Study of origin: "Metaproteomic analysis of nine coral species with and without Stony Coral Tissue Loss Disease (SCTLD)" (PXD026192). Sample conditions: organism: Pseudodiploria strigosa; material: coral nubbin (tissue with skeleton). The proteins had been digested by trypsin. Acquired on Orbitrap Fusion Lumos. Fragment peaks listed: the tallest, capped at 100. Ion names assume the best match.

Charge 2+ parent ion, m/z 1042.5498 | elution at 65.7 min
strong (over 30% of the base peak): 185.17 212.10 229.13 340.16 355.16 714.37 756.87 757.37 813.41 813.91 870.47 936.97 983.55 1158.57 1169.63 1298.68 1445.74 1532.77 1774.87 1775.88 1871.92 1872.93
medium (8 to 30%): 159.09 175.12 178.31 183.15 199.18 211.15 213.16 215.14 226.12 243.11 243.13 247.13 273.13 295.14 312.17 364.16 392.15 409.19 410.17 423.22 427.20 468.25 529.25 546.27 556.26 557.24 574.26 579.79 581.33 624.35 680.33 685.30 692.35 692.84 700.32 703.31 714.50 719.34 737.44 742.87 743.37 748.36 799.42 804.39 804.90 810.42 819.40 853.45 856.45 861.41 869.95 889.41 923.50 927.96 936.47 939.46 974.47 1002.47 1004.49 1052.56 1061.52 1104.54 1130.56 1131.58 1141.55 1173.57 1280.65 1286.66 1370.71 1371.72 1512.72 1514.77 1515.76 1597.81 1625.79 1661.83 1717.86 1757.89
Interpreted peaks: y2 at 247.13; y6 at 714.37; y7 at 870.47; y8 at 983.55; y9 at 1169.63; y10 at 1298.68; y11 at 1445.74; y12 at 1532.77; y14 at 1717.86; y15 at 1774.87; y16 at 1871.92; y16++ at 936.47; b2 at 213.16; b12 at 1370.71; y7-NH3 at 853.45; y12-H2O at 1514.77; y12-NH3 at 1515.76; y16-NH3++ at 927.96; a2 at 185.17; internal PGG at 212.10; internal GGQ at 243.11; internal PGGQ at 340.16; internal PQE at 355.16; internal PGGQS at 427.20; internal PQEL at 468.25; internal PGGQSF at 574.26; internal PQELL at 581.33; Imm-W at 159.09; y16++ M+1 at 936.97; b12 M+1 at 1371.72; y15 M+1 at 1775.88; y16 M+1 at 1872.93
Likeliest peptide: VLPGGQSFEWLRPQELLD
Match confidence: firm, 99%
Monoisotopic mass: 2083.0738 Da
Explained intensity: 53%
Cleavages seen: 11 of 17
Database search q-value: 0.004
Order not shown by the fragments: V1-L2, G5-Q6, P13-L16, L17-D18